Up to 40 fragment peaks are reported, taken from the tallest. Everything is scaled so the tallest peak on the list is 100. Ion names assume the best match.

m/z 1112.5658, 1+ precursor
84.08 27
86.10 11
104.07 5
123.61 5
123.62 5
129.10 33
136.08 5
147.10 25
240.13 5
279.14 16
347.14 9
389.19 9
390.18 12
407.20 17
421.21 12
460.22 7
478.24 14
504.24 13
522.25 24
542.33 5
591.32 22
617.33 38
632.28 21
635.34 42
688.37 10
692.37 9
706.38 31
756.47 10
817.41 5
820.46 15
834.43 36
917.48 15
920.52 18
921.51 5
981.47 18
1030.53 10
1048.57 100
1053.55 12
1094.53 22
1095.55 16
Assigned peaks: immonium K-NH3 84.08 | immonium L/I 86.10 | immonium Y 136.08 | y2 279.14 | internal AQM[Oxidation] 347.14 | y3-H2O 389.19 | y3 407.20 | b3 421.21 | y4-H2O 460.22 | y4 478.24 | b4-H2O 504.24 | b4 522.25 | y5 591.32 | b5-H2O 617.33 | b5 635.34 | b6-H2O 688.37 | y6 692.37 | b6 706.38 | y7-CH4SO 756.47 | b7-NH3 817.41 | y7 820.46 | b7 834.43 | b8-CH4SO 917.48 | b8 981.47 | precursor-CH4SO 1048.57 | precursor-NH3 1095.55
Top candidate: YEKTIAQM[Oxidation]I
Reliability: high
Runners-up: none
Modified residues: oxidation on M8 | Formula: C49H81N11O16S | Monoisotopic mass: 1111.5583 Da | Precursor neutral mass: 1111.559 Da

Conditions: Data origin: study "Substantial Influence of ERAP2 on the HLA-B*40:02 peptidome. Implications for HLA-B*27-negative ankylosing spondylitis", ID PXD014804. Sample from Homo sapiens. The sample: strain: HMy2.C1R transfected with HLA-B*40:02; material: B lymphoblastoid cells; extract: HLA class I-bound peptides (W6/32 immunoaffinity, acid elution). Peptides analyzed as is, no protease digest. MS2 spectra: HCD, acquired on Q Exactive.